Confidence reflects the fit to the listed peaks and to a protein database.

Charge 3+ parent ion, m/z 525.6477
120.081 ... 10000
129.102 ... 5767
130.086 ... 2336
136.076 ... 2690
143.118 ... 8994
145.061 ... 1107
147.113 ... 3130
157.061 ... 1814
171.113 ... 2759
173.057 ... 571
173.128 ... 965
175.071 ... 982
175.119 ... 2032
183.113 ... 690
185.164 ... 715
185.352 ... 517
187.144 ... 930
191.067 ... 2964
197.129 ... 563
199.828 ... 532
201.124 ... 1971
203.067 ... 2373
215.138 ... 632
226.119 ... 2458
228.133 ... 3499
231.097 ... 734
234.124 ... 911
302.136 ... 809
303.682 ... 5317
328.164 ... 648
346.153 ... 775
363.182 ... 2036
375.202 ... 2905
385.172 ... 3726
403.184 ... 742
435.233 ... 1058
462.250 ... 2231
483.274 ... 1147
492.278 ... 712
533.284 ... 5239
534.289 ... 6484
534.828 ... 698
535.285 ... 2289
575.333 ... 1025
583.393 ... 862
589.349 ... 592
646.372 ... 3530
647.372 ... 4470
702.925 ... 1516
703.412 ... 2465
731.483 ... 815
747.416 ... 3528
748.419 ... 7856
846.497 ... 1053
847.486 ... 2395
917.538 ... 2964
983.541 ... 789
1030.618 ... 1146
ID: AVINFLADKTNLKK
Confidence: confident
Modified residues: none | Chemical formula: C72H123N19O20 | Theoretical neutral mass: 1573.9192 Da | Mass error: +1.3 ppm | Matched intensity: 35% | Protein: 4-alpha-glucanotransferase (malQ, A0AAX1K2T7) | Location: 115-128 | Taxon: Streptococcus mutans | Order not fixed by the main ion series: A1-V2, K9-K13
Fragment ions:
  120.081 Imm-F
  143.118 a2
  129.102 y1-H2O
  646.372 y11++
  147.113 y1
  917.538 y8
  375.202 int INF
  171.113 b2
  130.086 y1-NH3
  702.925 y12++
  1030.618 y9
  846.497 y7
  731.483 y6
  589.349 y10++
Apparently also in the isolation window: SDVTIAVGMR (2+, m/z 524.78): y1 175.119, b2 203.067, b3 302.136, y3 363.182, b4 403.184, y4 462.250, y5 533.284, y7 747.416

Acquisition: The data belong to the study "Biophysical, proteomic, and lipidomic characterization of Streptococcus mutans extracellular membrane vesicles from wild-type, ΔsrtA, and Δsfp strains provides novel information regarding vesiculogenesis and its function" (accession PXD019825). The sample comes from Streptococcus mutans serotype C. Sample details: material: cytoplasmic membrane; medium: Terleckyj defined medium; genotype: wild type. enzyme=trypsin. Tandem mass spectra were obtained on Q Exactive HF.